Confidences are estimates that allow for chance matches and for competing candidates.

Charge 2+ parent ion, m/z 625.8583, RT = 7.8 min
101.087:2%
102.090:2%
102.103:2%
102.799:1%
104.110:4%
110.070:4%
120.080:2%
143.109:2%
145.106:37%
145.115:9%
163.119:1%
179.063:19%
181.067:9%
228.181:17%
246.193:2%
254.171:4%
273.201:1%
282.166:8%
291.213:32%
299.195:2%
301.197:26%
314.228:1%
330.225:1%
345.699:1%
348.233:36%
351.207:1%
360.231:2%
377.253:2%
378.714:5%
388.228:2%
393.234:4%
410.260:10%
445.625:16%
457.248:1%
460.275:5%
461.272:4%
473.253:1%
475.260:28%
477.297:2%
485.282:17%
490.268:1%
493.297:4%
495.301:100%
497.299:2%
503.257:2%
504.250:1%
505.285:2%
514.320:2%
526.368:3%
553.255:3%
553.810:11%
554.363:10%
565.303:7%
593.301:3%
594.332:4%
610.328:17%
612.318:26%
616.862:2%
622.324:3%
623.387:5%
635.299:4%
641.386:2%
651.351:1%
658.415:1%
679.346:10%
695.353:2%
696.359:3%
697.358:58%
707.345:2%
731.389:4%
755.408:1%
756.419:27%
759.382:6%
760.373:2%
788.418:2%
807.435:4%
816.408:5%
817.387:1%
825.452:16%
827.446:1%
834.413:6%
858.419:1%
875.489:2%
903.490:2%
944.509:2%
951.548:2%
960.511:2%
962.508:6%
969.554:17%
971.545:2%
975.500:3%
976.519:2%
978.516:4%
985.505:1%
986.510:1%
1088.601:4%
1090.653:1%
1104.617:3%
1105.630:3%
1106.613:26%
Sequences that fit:
- (+144.10)-HK(+144.10)SDFGK(+144.10) | 0.90
PTMs: an iTRAQ 4-plex tag on the N-terminus, an iTRAQ 4-plex tag on K2 and an iTRAQ 4-plex tag on K7; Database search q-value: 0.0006; Source protein: Calreticulin (CALR, P27797); Position in protein: 42-48; Taxon: Homo sapiens; Residues whose order the peaks leave open: none
Annotated peaks:
y1 291.213
y2 348.233
y3 495.301
y4 610.328
y5 697.358
y6 969.554
y6 2+ 485.282
b1 282.166
b2 554.363
b4 756.419
b4 2+ 378.714
b5 903.490
b6 960.511
y1-H2O 273.201
y2-H2O 330.225
y4-NH3 593.301
y5-H2O 679.346
y6-H2O 951.548
b3-H2O 623.387
a1 254.171
a2 526.368
a5 875.489
parent-H2O 2+ 616.862
internal-K(+144.10)S 360.231
internal-K(+144.10)SD-H2O 457.248
internal-K(+144.10)SD 475.260
internal-K(+144.10)SDF 622.324
H immonium 110.070
F immonium 120.080

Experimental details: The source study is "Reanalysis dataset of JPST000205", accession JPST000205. Origin (species): Homo sapiens. Experimental condition: strain: HCT116; material: cells; health: colorectal cancer; itraq mix: metastatic clone (116, 117) vs non-metastatic parent clone (114, 115). The digesting enzyme was trypsin. Data acquired on LTQ Orbitrap Velos.